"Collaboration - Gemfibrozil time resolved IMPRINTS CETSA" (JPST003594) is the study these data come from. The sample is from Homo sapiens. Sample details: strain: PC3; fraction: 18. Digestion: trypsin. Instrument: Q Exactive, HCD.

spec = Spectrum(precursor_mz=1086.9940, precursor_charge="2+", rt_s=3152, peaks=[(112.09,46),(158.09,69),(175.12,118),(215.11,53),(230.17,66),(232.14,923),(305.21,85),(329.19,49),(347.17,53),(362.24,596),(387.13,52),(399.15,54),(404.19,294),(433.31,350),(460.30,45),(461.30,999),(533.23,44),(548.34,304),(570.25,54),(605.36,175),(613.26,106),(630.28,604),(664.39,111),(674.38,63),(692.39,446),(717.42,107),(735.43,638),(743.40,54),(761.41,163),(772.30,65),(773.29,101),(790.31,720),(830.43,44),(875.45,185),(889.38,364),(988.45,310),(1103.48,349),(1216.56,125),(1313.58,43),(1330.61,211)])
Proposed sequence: [TMTpro]-GVSGSC[Trioxidation]NIDVVC[Carbamidomethyl]PEGDGR
Reliability: 0.90
Alternatives: none found
Modifications: a TMTpro tag on the N-terminus, trioxidation on C6 and carbamidomethylation on C12 | Chemical formula: C79[13C]7H142N24[15N]2O35S2 | Calculated mass: 2171.9748 Da | Organism: Achromobacter lyticus
Assignments:
461.30 → b2
232.14 → y2
790.31 → y7
630.28 → y6
362.24 → b1
692.39 → b5
889.38 → y8
433.31 → a2
1103.48 → y10
988.45 → y9
548.34 → b3
404.19 → y4
1330.61 → y12
605.36 → b4
1216.56 → y11
175.12 → y1
664.39 → a5
613.26 → y6-NH3
773.29 → y7-NH3
305.21 → cleaved tag
158.09 → y1-NH3
772.30 → y7-H2O
674.38 → b5-H2O
399.15 → PEGD internal
347.17 → y3
215.11 → y2-NH3
387.13 → C[Carbamidomethyl]PE internal
112.09 → Imm-R-NH3
533.23 → y5
1313.58 → y12-NH3